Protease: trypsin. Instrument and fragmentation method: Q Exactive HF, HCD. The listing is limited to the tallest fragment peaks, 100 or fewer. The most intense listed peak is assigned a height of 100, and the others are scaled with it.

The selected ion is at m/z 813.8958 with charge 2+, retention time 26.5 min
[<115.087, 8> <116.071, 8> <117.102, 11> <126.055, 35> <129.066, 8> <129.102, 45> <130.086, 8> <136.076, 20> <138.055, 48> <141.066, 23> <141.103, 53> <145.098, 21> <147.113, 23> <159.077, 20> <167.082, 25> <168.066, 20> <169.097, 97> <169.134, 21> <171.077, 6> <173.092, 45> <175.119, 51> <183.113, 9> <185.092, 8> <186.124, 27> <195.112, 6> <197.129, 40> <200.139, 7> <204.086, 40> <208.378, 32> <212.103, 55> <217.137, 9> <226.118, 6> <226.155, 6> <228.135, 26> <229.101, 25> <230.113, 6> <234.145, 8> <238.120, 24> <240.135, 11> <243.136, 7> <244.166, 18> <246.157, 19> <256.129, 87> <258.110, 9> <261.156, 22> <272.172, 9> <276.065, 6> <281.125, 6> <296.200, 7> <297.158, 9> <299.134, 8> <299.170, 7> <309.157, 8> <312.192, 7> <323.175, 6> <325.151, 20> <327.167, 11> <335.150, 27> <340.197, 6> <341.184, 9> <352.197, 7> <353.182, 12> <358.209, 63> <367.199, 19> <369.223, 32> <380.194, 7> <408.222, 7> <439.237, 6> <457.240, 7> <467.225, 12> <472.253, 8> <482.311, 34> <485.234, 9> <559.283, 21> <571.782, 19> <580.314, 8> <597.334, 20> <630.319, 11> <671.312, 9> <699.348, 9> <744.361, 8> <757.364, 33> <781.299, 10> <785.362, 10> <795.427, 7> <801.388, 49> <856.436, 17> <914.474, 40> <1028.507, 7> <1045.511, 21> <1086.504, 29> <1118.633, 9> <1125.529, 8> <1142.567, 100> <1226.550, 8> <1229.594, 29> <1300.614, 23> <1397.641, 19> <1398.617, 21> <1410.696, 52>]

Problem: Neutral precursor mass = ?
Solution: The value is 1625.777 Da, the product of (m/z − 1.00728) and 2.

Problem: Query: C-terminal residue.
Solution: K, that is, lysine.

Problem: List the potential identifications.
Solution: GTAPASPMLGNASNPNK (very high)

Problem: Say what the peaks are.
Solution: 129.102 (y1-H2O); 130.086 (y1-NH3); 141.066 (b2-H2O); 147.113 (y1); 159.077 (b2); 212.103 (b3-H2O); 230.113 (b3); 238.120 (internal PAS-H2O); 240.135 (internal APA); 256.129 (internal PAS); 261.156 (y2); 281.125 (internal SNP-H2O); 299.134 (internal SNP); 299.170 (a4); 309.157 (b4-H2O); 327.167 (b4); 340.197 (y3-H2O); 341.184 (y3-NH3); 353.182 (internal PASP); 358.209 (y3); 380.194 (b5-H2O); 457.240 (a6); 467.225 (b6-H2O); 472.253 (y4); 485.234 (b6); 559.283 (y5); 571.782 (y11^2); 630.319 (y6); 699.348 (y14^2); 744.361 (y7); 801.388 (y8); 914.474 (y9); 1045.511 (y10); 1125.529 (y11-NH3); 1142.567 (y11); 1229.594 (y12); 1300.614 (y13)

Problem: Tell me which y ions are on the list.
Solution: y1, y2, y3, y4, y5, y6, y7, y8, y9, y10, y11, y12, y13 and y14.